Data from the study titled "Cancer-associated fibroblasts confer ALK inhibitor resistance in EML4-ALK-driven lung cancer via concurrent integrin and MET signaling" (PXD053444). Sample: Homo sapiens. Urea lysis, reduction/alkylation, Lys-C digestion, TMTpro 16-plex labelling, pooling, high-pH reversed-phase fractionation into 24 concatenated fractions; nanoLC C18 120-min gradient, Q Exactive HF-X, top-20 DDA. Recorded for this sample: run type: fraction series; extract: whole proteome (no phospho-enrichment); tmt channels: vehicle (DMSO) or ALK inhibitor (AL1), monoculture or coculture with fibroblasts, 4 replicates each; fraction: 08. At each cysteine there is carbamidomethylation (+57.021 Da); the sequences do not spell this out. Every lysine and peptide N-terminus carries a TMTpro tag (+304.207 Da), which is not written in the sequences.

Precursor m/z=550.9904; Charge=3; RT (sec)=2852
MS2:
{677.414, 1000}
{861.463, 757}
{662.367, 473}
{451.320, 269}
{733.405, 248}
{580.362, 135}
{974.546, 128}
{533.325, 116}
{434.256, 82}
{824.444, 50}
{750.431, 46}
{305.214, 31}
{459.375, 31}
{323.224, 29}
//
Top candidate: EVEAQLPEK
Certainty: high
Theoretical neutral mass: 1649.9485 Da | Explained intensity: 95% | From protein: SWI/SNF-related matrix-associated actin-dependent regulator of chromatin subfamily A member 4 (SMARCA4, P51532)
Peaks accounted for: intact tag (305.214) | b1+ (434.256) | y1+ (451.320) | b2+ (533.325) | y2+ (580.362) | b3+ (662.367) | y3+ (677.414) | b4+ (733.405) | b5+ (861.463) | b6+ (974.546)